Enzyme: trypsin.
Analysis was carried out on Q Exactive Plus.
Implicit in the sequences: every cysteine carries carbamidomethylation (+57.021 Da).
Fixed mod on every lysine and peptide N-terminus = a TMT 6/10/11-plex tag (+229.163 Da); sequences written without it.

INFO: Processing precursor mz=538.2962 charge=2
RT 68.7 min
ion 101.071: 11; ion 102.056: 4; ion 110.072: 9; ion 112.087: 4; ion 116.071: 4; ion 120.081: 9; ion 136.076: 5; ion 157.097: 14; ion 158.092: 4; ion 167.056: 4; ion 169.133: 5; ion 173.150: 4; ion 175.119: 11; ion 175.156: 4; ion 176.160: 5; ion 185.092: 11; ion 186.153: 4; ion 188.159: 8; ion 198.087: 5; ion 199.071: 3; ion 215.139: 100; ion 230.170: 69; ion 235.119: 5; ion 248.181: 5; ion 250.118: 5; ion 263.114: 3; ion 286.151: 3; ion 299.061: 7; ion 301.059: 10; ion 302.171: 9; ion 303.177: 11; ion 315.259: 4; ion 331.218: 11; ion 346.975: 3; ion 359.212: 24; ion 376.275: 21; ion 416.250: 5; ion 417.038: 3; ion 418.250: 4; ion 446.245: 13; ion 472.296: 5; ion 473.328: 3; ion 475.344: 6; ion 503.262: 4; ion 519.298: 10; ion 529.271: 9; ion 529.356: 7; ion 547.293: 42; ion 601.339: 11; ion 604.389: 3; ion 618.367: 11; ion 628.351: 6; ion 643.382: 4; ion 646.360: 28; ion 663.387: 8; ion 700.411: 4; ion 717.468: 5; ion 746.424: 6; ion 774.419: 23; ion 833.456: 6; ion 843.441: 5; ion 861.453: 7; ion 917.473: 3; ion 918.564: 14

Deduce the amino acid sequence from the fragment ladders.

Precursor at m/z 538.2962 and 2+, hence neutral mass 1074.578 Da.

b series read N-terminus first; origin at a proton (1.007):
b1 359.212: +358.205 = E with the terminal +229.16
b2 446.245: +87.033 = S
b3 547.293: +101.048 = T
b4 646.360: +99.067 = V
b5 774.419: +128.059 = Q
b6 861.453: +87.034 = S
Final b -> MH+ less water: 196.12 = perhaps P + V (order unknown)

Combined: ESTVQS[gap 196.12]. These steps give only the mass of each gap.

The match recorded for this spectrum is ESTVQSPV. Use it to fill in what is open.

196.12: PV, 196.121 by calculation
Its calculated mass is 1074.576 Da, and the precursor gives 1074.578.

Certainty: confident, 98%
Fragment annotation:
101.071 imm Q
102.056 imm E
157.097 int(SP-CO)
185.092 int(SP)
215.139 y2
230.170 intact tag
302.171 y3
331.218 a1
359.212 b1
418.250 a2
446.245 b2
519.298 a3
547.293 b3
618.367 a4
628.351 b4-H2O
646.360 b4
746.424 a5
774.419 b5
833.456 a6
843.441 b6-H2O
861.453 b6